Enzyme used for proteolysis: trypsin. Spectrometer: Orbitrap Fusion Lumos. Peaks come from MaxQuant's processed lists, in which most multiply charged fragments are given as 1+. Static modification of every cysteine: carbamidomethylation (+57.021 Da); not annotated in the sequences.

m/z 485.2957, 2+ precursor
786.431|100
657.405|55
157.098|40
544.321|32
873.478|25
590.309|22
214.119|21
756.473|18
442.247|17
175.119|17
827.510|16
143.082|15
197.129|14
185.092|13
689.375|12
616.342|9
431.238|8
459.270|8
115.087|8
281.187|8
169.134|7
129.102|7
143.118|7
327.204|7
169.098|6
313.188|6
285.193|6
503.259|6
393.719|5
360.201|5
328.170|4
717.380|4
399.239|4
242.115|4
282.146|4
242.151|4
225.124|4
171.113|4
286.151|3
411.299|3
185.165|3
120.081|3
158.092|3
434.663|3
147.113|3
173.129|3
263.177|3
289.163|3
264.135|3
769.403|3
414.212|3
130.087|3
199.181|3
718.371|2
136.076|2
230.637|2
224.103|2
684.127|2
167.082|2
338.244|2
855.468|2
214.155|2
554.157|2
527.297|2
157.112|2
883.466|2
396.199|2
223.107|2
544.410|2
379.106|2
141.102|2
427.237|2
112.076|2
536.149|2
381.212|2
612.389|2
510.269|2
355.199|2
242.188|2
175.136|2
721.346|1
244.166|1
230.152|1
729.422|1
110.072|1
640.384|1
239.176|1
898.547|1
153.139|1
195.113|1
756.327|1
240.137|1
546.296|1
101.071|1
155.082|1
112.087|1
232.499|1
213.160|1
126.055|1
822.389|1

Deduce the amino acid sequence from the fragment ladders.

Taking the precursor at m/z 485.2957 with its charge of 2+, we get a neutral mass of 968.577 Da.

y series read C-terminus first; origin at water plus a proton (19.018):
y1 175.119: +156.101 = R
y3 431.238: +256.119 = perhaps Q + Q
y4 544.321: +113.083 = L/I
y5 657.405: +113.084 = L/I
y6 756.473: +99.068 = V
y7 827.510: +71.037 = A
y8 898.547: +71.037 = A
Last y -> MH+ (whole peptide): 71.04 = A

In the b series, reading runs from the N-terminus and begins at a proton (1.007):
b2 143.082: +142.075 = perhaps A + A
b3 214.119: +71.037 = A
b4 313.188: +99.069 = V

Combined: AAAVLL{256.119}R. These steps give only the mass of each gap. I and L are not distinguished.

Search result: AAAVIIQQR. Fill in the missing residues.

QQ weighs 256.117, for the gap of 256.119.
Whole peptide: calculated 968.577 Da, measured 968.577.

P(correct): 99%
Peak assignments: 175.119 (y1+), 431.238 (y3+), 544.321 (y4+), 657.405 (y5+), 756.473 (y6+), 827.510 (y7+), 898.547 (y8+), 143.082 (b2+), 214.119 (b3+), 313.188 (b4+), 158.092 (y1-NH3+), 286.151 (y2-NH3+), 414.212 (y3-NH3+), 527.297 (y4-NH3+), 640.384 (y5-NH3+), 115.087 (a2+), 285.193 (a4+), 242.151 (internal AAV), 101.071 (immonium Q), 112.087 (immonium R-NH3)